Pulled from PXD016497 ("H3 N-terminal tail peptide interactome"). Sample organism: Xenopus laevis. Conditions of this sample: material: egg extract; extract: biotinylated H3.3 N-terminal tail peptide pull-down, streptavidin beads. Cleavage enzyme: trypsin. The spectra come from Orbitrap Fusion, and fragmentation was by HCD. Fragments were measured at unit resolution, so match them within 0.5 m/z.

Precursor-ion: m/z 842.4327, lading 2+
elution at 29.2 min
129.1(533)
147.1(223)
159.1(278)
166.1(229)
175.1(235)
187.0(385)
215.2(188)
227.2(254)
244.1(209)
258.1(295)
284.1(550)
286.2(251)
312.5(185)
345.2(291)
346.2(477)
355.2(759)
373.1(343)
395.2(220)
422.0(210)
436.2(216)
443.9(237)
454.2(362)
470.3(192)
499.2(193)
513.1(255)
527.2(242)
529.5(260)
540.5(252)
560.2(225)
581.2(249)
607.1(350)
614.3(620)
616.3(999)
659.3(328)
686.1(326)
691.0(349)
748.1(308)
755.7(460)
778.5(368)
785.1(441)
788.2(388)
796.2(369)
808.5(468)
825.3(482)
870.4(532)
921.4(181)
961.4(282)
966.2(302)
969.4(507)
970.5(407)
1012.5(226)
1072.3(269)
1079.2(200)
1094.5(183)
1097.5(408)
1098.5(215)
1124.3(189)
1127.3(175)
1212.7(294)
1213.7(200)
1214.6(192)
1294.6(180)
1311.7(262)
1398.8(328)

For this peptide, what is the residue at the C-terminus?
K, lysine.

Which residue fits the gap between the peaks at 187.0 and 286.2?
gap=99.2; residue=valine (V); residue mass=99.1

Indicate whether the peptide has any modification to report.
No modification to report.

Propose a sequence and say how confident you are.
1. DAVSVDKVLETNEHK: 0.99

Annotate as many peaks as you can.
y1-H2O at 129.1, y1 at 147.1, a2 at 159.1, b2 at 187.0, a3 at 258.1, y2 at 284.1, b3 at 286.2, b4-H2O at 355.2, b4 at 373.1, y3-H2O at 395.2, y7(2+) at 436.2, b5-H2O at 454.2, y4 at 527.2, y9-H2O(2+) at 540.5, y10(2+) at 607.1, y14(2+) at 785.1, y7 at 870.4, y8 at 969.4, y9 at 1097.5, y9+i at 1098.5, y10 at 1212.7, y10+i at 1213.7, y11-NH3 at 1294.6, y11 at 1311.7, y12 at 1398.8

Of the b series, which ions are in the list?
b2, b3 and b4.

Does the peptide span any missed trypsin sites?
Yes: after K7 (1 in all).

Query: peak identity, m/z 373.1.
m/z 373.1, ion b4, the first 4 residues (DAVS), charge 1+.

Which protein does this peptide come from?
Heterogeneous nuclear ribonucleoprotein D-like-A (hnrnpdl-a, Q7ZX83), residues 76 to 90.